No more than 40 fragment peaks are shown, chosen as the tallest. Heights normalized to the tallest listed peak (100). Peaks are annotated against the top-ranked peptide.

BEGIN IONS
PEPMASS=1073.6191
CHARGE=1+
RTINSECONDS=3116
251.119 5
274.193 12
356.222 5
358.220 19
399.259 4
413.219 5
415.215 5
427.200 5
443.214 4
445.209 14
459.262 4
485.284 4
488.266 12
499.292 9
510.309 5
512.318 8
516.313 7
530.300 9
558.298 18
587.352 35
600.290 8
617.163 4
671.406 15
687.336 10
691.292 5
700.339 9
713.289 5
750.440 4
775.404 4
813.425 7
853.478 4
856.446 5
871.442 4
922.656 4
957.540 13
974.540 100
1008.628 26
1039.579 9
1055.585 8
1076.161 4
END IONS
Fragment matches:
- 274.193: y2
- 516.313: y4
- 587.352: y5
- 358.220: b3
- 558.298: b5
- 671.406: b6
- 499.292: y4-NH3
- 530.300: a5
- 1055.585: precursor-H2O
- 443.214: int. EALE
- 445.209: int. MLEA
Assignment: IMLEALERV [high]
Formula: C47H84N12O14S; Explained intensity: 35%; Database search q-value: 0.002; Observed mass: 1072.612 Da; Residues the ladder does not order: I1-L3, R8-V9

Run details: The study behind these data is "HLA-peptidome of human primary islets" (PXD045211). The sample was obtained from Homo sapiens. Recorded for this sample: material: pancreatic islets; clinical group: non-diabetic donor; treatment: none (untreated); extract: HLA class I-bound peptides (W6/32 immunoprecipitation). No protease was used to prepare these peptides. Analysis was carried out on timsTOF SCP.